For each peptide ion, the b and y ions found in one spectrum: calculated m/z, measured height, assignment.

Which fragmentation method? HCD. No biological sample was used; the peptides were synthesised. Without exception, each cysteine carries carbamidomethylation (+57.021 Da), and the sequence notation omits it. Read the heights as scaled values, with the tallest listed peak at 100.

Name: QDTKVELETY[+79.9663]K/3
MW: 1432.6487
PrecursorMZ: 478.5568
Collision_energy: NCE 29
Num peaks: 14
147.113 13 y1
244.093 3 b2
246.099 2 y3^2
367.162 5 y5^2
390.142 45 y2
491.190 100 y3
545.265 11 y8^2
595.789 16 y9^2
620.233 49 y4
653.302 10 y10^2
701.346 5 b6
733.317 43 y5
862.359 17 y6
961.428 13 y7

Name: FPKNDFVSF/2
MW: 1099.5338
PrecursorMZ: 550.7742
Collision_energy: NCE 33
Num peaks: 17
166.086 94 y1
245.128 5 b2
253.118 100 y2
301.650 3 b5^2
352.187 2 y3
373.223 5 b3
375.184 6 b6^2
424.719 1 b7^2
468.235 6 b8^2
477.240 6 y8^2
487.266 3 b4
602.293 23 b5
749.362 50 b6
848.430 44 b7
856.420 4 y7
935.462 10 b8
953.473 4 y8

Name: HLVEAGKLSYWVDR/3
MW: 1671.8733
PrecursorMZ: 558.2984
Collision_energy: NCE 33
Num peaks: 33
175.119 39 y1
240.134 2 b4^2
251.150 92 b2
288.150 1 y4^2
290.146 8 y2
350.219 18 b3
368.211 3 b7^2
369.682 2 y5^2
389.214 22 y3
424.753 19 b8^2
468.269 9 b9^2
479.261 17 b4
533.788 6 y8^2
549.801 3 b10^2
550.298 19 b5
562.298 7 y9^2
575.294 53 y4
597.817 18 y10^2
607.320 34 b6
642.840 2 b11^2
662.338 15 y11^2
711.872 34 y12^2
735.415 16 b7
738.357 40 y5
749.888 1 b13^2
768.414 14 y13^2
825.389 100 y6
935.531 1 b9
938.473 44 y7
1066.568 3 y8
1123.589 5 y9
1194.627 7 y10
1323.669 3 y11

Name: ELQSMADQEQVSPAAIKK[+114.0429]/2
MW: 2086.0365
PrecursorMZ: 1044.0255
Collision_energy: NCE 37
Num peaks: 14
243.134 5 b2
261.156 34 y1
371.193 13 b3
389.251 100 y2
458.225 7 b4
502.335 26 y3
573.372 19 y4
741.462 56 y6
828.494 35 y7
927.562 11 y8
1055.621 5 y9
1184.663 8 y10
1427.749 8 y12
1716.859 5 y15

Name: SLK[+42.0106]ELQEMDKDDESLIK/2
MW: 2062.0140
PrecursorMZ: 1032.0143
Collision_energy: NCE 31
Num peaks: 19
147.113 35 y1
260.197 45 y2
371.229 100 b3
460.313 13 y4
500.271 61 b4
589.356 13 y5
613.356 31 b5
704.383 13 y6
782.382 15 y13^2
819.409 11 y7
870.457 19 b7
931.956 67 y15^2
947.504 21 y8
1062.531 39 y9
1193.572 40 y10
1322.614 62 y11
1474.673 15 b12
1563.757 20 y13
1692.800 14 y14

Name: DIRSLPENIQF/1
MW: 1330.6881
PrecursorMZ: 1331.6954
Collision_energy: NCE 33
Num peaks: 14
229.118 4 b2
294.145 4 y2
385.219 16 b3
472.251 11 b4
521.272 2 y4
585.336 14 b5
747.367 30 y6
811.431 23 b7
860.451 3 y7
925.474 7 b8
1038.558 3 b9
1103.584 4 y9
1166.616 10 b10
1216.668 100 y10

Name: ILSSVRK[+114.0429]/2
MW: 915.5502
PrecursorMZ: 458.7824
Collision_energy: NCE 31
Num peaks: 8
227.175 9 b2
261.156 2 y1
401.239 1 b4
417.257 2 y2
516.325 2 y3
603.357 9 y4
690.389 100 y5
803.473 25 y6

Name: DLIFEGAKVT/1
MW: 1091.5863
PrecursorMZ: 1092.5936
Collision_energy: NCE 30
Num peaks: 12
229.118 64 b2
342.202 100 b3
347.229 41 y3
418.266 16 y4
475.287 42 y5
489.271 39 b4
604.330 20 y6
618.313 28 b5
675.335 26 b6
746.372 49 b7
751.398 29 y7
973.535 100 b9

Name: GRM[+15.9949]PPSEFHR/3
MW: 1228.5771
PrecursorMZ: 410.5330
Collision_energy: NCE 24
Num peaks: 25
156.593 7 y2^2
175.119 22 y1
181.086 19 b3^2
214.130 9 b2
229.613 10 b4^2
230.127 33 y3^2
278.139 14 b5^2
294.648 5 y4^2
312.178 38 y2
321.655 18 b6^2
361.165 100 b3
386.176 12 b7^2
386.690 8 y6^2
435.217 16 y7^2
458.218 10 b4
459.246 91 y3
459.711 3 b8^2
508.735 2 y8^2
528.240 5 b9^2
588.289 57 y4
642.303 16 b6
675.321 67 y5
771.345 24 b7
772.374 29 y6
918.414 5 b8

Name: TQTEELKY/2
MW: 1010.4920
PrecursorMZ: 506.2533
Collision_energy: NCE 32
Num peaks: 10
182.081 100 y1
230.114 92 b2
310.176 89 y2
331.161 10 b3
423.260 27 y3
552.303 20 y4
589.246 10 b5
681.345 19 y5
702.330 6 b6
782.393 75 y6

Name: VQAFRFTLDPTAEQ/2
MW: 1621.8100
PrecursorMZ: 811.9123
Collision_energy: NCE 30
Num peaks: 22
147.076 43 y1
228.134 23 b2
276.119 12 y2
299.171 10 b3
347.156 7 y3
448.204 3 y4
539.788 7 b9^2
545.257 33 y5
602.341 7 b5
638.838 5 b11^2
660.284 5 y6
674.356 6 b12^2
738.878 3 b13^2
749.409 3 b6
850.457 8 b7
963.541 17 b8
1078.568 100 b9
1276.668 11 b11
1324.653 3 y11
1347.706 16 b12
1395.690 5 y12
1476.748 11 b13

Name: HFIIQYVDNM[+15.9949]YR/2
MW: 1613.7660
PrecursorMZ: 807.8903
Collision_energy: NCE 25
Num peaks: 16
175.119 21 y1
285.135 100 b2
398.219 61 b3
511.303 31 b4
599.261 24 y4
639.361 22 b5
714.288 17 y5
739.361 5 y11^2
802.425 23 b6
813.356 22 y6
976.419 32 y7
1016.520 7 b8
1104.478 43 y8
1217.562 52 y9
1330.646 74 y10
1477.714 15 y11